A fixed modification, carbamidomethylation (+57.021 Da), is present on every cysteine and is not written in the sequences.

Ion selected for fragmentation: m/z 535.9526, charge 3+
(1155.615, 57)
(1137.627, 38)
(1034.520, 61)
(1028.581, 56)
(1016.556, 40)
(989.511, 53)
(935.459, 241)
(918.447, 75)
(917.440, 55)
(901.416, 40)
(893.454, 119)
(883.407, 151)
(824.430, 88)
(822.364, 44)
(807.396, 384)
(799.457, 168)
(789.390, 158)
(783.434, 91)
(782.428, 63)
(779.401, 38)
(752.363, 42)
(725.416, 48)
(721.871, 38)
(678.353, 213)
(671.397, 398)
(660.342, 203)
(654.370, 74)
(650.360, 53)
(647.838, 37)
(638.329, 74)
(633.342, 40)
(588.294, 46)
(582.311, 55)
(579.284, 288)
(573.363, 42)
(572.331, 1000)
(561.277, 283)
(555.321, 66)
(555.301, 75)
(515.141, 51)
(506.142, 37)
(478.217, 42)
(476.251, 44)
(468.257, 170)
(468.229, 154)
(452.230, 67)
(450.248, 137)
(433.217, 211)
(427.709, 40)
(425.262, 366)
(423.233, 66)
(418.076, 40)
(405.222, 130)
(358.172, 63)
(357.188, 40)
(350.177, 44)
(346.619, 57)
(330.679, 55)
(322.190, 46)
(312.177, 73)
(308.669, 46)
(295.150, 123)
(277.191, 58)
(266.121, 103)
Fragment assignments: y2+ +HR at 312.177, y3+ +I at 425.262, y4+ +F at 572.331, y5+ +V at 671.397, y6+ +Q at 799.457, y9+ +QVE at 1155.615, b5+ at 579.284, b6+ +V at 678.353, b7+ +E at 807.396, b8+ +Q at 935.459, b8++ at 468.229, b9+ +V at 1034.520, b11++ +FI at 647.838, y2-NH3+ at 295.150, y4-NH3+ at 555.301, y5-NH3+ at 654.370, y6-NH3+ at 782.428, y9-H2O+ at 1137.627, y10-NH3++ at 638.329, b4-H2O+ at 433.217, b5-H2O+ at 561.277, b6-H2O+ at 660.342, b6-H2O++ at 330.679, b7-H2O+ at 789.390, b8-H2O+ at 917.440, a6+ at 650.360, a7+ at 779.401, internal-AIHQ at 450.248
Leading candidate: EAIHQVEQVFIHR
Confidence: very high
Also possible: none in contention
Formula: C72H112N22O20
Calculated monoisotopic mass: 1604.8423 Da
Explained intensity: 69%
Bonds covered: 8 of 12
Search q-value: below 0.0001

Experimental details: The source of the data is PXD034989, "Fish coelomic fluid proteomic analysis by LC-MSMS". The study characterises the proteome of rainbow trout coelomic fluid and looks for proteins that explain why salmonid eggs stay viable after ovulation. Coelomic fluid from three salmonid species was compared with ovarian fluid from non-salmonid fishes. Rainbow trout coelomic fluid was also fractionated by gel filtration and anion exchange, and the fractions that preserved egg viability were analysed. Proteins were subjected to digestion with trypsin. For these measurements the instrument was timsTOF Pro.